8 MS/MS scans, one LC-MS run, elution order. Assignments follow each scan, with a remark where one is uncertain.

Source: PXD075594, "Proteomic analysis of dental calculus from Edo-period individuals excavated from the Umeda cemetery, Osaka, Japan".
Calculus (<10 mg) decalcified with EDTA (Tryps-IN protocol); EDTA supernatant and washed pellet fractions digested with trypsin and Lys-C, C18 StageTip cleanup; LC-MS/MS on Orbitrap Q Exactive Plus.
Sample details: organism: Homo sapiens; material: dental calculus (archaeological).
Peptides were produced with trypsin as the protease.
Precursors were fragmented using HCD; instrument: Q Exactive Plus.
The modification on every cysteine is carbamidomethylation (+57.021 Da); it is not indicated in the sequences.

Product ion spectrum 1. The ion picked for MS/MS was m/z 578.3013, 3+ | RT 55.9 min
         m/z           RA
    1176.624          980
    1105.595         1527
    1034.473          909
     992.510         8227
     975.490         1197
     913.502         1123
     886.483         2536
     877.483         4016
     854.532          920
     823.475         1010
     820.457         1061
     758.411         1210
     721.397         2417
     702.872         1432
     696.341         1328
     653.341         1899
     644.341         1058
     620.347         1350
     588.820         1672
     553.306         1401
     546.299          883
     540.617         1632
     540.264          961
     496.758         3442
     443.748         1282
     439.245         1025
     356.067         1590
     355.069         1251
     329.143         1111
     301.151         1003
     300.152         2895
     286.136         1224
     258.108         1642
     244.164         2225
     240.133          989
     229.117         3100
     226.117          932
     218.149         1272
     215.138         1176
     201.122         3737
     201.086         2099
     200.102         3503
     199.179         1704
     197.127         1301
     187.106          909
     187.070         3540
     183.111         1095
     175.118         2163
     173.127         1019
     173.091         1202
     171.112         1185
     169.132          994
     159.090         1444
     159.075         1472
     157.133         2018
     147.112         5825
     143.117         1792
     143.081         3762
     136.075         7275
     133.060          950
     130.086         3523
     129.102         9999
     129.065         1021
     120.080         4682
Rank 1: unidentified

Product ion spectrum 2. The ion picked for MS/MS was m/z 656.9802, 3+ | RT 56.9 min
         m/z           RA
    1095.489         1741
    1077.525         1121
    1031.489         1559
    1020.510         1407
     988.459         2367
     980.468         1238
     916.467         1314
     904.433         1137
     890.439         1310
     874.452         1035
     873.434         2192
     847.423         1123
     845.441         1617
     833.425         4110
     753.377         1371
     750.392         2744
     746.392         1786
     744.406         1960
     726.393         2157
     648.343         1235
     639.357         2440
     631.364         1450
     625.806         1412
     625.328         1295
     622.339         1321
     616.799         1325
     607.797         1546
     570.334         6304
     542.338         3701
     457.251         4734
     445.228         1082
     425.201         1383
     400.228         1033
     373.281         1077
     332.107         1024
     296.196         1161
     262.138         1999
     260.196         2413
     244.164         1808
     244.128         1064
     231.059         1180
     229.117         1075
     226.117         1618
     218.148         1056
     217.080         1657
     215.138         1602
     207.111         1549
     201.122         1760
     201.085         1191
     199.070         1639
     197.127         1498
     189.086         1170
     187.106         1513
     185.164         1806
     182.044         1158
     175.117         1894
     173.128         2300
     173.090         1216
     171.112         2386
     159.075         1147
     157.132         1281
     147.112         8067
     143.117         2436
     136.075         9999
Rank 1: RTAAGLSSEDM[+15.9949]SDEELLK with an M+1 precursor
How sure: 99%
Matched peaks:
147.112  y1
570.334  b6
457.251  b5
833.425  y7
542.338  a6
639.357  b7-H2O
260.196  y2
988.459  b10
873.434  b9
726.393  b8-H2O
744.406  b8
746.392  y6
1095.489  y9
226.117  int(TAA-H2O)
845.441  a9
1031.489  y9-CH4SO
631.364  y5
980.468  y8
373.281  y3
244.128  int(TAA)
400.228  b4
332.107  int(SED)

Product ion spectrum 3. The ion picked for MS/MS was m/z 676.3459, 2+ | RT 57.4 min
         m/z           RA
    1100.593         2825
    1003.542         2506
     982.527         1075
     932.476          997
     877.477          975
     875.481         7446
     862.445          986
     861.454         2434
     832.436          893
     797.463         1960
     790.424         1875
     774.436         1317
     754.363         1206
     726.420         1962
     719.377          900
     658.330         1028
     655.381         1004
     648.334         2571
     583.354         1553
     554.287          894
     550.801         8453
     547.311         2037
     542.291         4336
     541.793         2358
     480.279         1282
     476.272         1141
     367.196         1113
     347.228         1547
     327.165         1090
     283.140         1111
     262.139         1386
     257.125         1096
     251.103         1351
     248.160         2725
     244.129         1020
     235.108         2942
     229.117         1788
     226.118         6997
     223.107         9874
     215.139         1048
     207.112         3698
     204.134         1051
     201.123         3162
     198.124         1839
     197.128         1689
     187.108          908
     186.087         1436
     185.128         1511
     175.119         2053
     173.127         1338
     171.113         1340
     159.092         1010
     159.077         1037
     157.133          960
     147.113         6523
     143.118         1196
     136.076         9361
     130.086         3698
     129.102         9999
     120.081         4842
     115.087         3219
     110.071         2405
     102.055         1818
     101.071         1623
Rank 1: SYPQTNLAEVTK with an M+1 precursor
How sure: 90%
Matched peaks:
129.102  y1-H2O
223.107  a2
136.076  immonium Y
550.801  y10++
875.481  y8
226.118  int(PQ)
147.113  y1
542.291  y10-NH3++
130.086  y1-NH3
201.123  int(VT)
1100.593  y10
248.160  y2
1003.542  y9
541.793  y10-H2O++
547.311  y5
198.124  int(PQ-CO)
102.055  immonium E
229.117  int(EV)
101.071  immonium Q
347.228  y3
185.128  int(LA)
251.103  b2
173.127  int(VT-CO)
774.436  y7
476.272  y4
327.165  int(PQT)
157.133  int(LA-CO)

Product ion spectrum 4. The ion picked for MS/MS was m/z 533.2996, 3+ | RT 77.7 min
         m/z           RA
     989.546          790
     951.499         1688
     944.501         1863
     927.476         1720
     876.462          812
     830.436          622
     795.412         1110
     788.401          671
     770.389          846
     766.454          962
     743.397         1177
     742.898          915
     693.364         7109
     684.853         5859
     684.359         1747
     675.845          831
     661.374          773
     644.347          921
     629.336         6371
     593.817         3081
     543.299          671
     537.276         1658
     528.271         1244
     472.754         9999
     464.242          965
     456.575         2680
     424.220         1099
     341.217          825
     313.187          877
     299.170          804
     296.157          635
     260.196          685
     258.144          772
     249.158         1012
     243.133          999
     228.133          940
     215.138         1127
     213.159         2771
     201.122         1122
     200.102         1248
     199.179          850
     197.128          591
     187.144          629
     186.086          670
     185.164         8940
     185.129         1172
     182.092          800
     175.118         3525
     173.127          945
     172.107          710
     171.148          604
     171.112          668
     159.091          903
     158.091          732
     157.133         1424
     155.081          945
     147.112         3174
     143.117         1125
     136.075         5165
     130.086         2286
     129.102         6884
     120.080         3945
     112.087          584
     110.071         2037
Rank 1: LVQALEPWTGSAR[+14.0157]R
How sure: 85%
Matched peaks:
472.754  y8++
185.164  a2
693.364  y12++
629.336  y11++
684.853  y12-NH3++
175.118  y1
593.817  y10++
213.159  b2
944.501  y8
684.359  y12-H2O++
927.476  y8-NH3
537.276  y9++
157.133  int(AL-CO)
200.102  int(QA)
528.271  y9-H2O++
743.397  y13++ iso1
185.129  int(AL)
215.138  int(LE-CO)
243.133  int(LE)
464.242  y8-NH3++
228.133  int(VQ)
644.347  y6-NH3
742.898  y13++
159.091  immonium W
313.187  int(QAL)
341.217  b3
299.170  int(VQA)
661.374  y6
158.091  y1-NH3
172.107  int(QA-CO)
543.299  y5-NH3
112.087  immonium R-NH3

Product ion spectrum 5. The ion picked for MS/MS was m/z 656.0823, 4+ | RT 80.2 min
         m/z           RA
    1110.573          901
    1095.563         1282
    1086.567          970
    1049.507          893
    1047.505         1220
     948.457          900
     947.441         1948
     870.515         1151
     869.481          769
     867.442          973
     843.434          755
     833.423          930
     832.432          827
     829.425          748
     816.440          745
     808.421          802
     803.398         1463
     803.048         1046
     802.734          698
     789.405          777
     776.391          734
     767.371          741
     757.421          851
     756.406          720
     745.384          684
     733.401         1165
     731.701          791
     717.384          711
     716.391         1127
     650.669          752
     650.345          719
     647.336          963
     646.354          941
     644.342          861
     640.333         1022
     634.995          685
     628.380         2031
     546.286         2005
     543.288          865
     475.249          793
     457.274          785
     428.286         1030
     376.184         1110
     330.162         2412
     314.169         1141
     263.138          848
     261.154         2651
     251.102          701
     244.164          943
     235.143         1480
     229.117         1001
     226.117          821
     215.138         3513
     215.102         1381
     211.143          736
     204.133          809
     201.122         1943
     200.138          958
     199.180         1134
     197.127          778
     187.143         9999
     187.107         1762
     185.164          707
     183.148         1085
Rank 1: TLDVVAKN[+0.9840]DIEERYAADGIAVDNK with an M+1 precursor
How sure: 90%
Matched peaks:
187.143  a2
215.138  b2
261.154  y2
330.162  b3
546.286  y5
947.441  y17++
314.169  int(DVV)
716.391  y7
376.184  y3
475.249  y4
197.127  b2-H2O
802.734  y22+++

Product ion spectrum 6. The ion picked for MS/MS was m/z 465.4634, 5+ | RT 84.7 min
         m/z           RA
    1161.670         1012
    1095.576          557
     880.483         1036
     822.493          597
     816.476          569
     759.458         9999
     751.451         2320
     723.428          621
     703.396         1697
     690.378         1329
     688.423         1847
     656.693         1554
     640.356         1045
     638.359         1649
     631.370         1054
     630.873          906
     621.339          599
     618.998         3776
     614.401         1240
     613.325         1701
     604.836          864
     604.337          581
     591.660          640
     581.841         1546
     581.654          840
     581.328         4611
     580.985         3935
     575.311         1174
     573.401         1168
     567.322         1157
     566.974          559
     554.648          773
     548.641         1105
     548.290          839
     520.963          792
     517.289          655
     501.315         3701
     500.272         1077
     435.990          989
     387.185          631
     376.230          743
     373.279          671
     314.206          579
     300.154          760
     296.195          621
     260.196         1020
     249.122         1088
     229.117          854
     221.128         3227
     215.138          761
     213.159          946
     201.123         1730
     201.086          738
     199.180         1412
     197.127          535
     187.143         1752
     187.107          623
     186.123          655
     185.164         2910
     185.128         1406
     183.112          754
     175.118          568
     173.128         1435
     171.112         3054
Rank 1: IVTFAETDGKVPELAHIPRTK with an M+1 precursor
How sure: 99%
Matched peaks:
581.328  prec++++
501.315  y4
185.164  a2
751.451  y6
614.401  y5
631.370  y11++ iso1
1161.670  y10
213.159  b2
630.873  y11++
520.963  y14+++
554.648  y15+++
376.230  y6++
296.195  b3-H2O
723.428  y13++
621.339  y17+++
822.493  y7
314.206  b3

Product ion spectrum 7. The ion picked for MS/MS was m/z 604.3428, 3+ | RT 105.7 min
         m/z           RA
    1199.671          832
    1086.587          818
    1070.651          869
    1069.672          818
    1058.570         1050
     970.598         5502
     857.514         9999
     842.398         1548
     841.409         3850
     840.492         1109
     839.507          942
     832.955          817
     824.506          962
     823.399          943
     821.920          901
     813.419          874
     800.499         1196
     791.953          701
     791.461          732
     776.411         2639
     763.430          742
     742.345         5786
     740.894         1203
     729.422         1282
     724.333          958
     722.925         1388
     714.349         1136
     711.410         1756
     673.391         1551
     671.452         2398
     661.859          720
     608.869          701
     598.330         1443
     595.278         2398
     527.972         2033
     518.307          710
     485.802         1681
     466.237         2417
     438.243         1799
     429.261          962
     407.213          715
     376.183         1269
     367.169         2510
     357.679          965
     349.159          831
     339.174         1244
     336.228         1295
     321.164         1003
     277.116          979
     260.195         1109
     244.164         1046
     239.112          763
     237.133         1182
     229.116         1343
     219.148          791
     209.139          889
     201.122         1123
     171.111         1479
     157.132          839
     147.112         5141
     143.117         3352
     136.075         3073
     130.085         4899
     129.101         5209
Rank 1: AGTHVEFVLGQ[+0.9840]IRAALK
How sure: 99%
Matched peaks:
857.514  y8
742.345  b7
970.598  y9
129.101  y1-H2O
147.112  y1
130.085  y1-NH3
841.409  b8
143.117  int(LG-CO)
776.411  b15++
367.169  b4
466.237  b5
595.278  b6
671.452  y6
527.972  y14+++
438.243  a5
485.802  y9++
673.391  y12++
171.111  int(LG)
598.330  prec-H2O+++
722.925  y13++
229.116  int(VE)
336.228  y6++
376.183  int(VEF)
339.174  a4
740.894  b14++
800.499  y7
237.133  int(HV)
714.349  a7
201.122  int(VE-CO)
260.195  y2
840.492  y8-NH3
277.116  int(EF)
429.261  y8++
724.333  b7-H2O
823.399  b8-H2O
209.139  int(HV-CO)
813.419  a8
349.159  b4-H2O
1069.672  y10
832.955  b16++
239.112  int(TH)
791.461  y14++
608.869  y11++

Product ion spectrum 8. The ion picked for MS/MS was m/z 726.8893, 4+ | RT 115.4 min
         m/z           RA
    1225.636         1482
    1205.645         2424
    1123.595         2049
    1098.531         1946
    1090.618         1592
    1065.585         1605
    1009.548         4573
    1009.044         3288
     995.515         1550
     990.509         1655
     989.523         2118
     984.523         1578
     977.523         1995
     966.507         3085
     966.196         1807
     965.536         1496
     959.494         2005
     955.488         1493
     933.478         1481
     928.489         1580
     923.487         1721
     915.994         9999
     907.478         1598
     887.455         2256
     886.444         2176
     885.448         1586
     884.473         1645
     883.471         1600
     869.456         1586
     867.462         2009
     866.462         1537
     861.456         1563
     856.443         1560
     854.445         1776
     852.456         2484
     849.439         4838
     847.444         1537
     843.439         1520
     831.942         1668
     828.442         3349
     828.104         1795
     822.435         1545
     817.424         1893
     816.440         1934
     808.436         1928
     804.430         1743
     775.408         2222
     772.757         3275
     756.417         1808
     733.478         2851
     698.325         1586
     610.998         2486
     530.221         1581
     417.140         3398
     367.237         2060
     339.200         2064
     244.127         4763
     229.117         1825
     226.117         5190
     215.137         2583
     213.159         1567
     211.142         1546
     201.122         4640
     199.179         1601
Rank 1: GVSLP[+15.9949]GMDISVPALSEKDIEDLRFGLK with an M+2 precursor
How sure: 55%
Alternative assignments: GVSLPGM[+15.9949]DISVPALSEKDIEDLRFGLK with an M+2 precursor, 35%
Same sequence; the site is what is uncertain.
Matched peaks under the best match:
915.994  y16++
226.117  b3-H2O
849.439  b17++
244.127  b3
1009.548  y18++ iso1
417.140  int(P[+15.9949]GMD)
1009.044  y18++
610.998  y16+++
1205.645  y10
775.408  y13++
339.200  b4-H2O
367.237  y6++
867.462  y15++
1065.585  y19++
907.478  y16-NH3++
1090.618  y9
530.221  int(P[+15.9949]GMDI)
965.536  y17++